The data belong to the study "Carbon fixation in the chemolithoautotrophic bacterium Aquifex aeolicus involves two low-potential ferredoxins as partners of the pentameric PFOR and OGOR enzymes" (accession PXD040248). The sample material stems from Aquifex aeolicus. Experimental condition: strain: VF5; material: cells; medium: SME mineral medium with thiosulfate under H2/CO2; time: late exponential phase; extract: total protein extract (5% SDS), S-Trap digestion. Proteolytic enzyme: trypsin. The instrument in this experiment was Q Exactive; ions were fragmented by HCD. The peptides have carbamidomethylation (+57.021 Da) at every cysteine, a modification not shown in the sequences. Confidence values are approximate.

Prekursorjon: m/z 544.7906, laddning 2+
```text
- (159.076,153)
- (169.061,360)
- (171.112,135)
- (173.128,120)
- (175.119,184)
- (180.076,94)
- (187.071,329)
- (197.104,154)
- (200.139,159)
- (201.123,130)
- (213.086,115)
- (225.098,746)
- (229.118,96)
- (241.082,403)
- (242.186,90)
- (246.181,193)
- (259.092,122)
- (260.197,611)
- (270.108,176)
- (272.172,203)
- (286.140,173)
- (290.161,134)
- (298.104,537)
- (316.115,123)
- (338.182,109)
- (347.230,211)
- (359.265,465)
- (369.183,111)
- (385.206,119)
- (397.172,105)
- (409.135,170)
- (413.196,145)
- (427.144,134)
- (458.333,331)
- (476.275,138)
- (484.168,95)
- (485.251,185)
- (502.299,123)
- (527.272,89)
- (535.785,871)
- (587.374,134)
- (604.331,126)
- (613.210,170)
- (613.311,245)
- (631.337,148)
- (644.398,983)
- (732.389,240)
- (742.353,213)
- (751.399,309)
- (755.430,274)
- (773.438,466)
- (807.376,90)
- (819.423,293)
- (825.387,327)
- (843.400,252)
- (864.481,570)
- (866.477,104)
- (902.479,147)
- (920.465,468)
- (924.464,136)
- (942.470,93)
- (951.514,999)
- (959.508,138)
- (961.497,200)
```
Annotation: 197.104 a2; 225.098 b2; 246.181 y2; 338.182 b3; 347.230 y3; 413.196 b7-H2O++; 476.275 y4; 485.251 b4; 535.785 parent-H2O++; 604.331 y5; 613.311 b5; 742.353 b6; 751.399 y6; 825.387 b7-H2O; 843.400 b7; 864.481 y7; 924.464 b8-H2O; 942.470 b8; 951.514 y8
Interpretation: HSLFQETVK, 0.99
Modifications: none; Chemical formula: C49H77N13O15; Theoretical neutral mass: 1087.5662 Da; From protein: mannose-1-phosphate guanylyltransferase (xanB, O66852); Residues: 33-41; Species: Aquifex aeolicus; Precursor neutral mass: 1087.567 Da
Probably co-isolated: EGEEGEVVLK, charge 2, m/z 544.78; its peaks: 187.071 b2; 260.197 y2; 316.115 b3; 359.265 y3; 458.333 y4; 587.374 y5; 644.398 y6; 773.438 y7; 902.479 y8; 959.508 y9